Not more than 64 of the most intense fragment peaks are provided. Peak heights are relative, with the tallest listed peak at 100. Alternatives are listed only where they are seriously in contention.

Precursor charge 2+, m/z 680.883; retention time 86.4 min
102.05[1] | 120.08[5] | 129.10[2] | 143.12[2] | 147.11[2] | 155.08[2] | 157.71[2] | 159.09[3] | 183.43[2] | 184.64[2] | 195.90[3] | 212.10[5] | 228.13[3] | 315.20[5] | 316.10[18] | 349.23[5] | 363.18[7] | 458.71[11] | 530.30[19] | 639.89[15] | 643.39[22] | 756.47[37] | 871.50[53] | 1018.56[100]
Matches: {"ATGLFDIIGGLQR": 0.90}
Modified residues: none
Calculated monoisotopic mass: 1359.7510 Da
Explained intensity: 75%
Cleavages seen: 5 of 12
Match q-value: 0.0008
Taxon: Chlamydomonas reinhardtii
Observed mass: 1359.751 Da
Ion assignments:
120.08 imm(F)
155.08 b2-H2O
212.10 b3-H2O
228.13 internal-IGG
530.30 y5
643.39 y6
756.47 y7
871.50 y8
1018.56 y9

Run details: Species sampled: Chlamydomonas reinhardtii. Sample details: material: cells, membrane-enriched pellet; treatment: UV-B; time: 16 h; medium: High Salt Medium. The protease used was trypsin. Acquisition instrument: Q Exactive HF.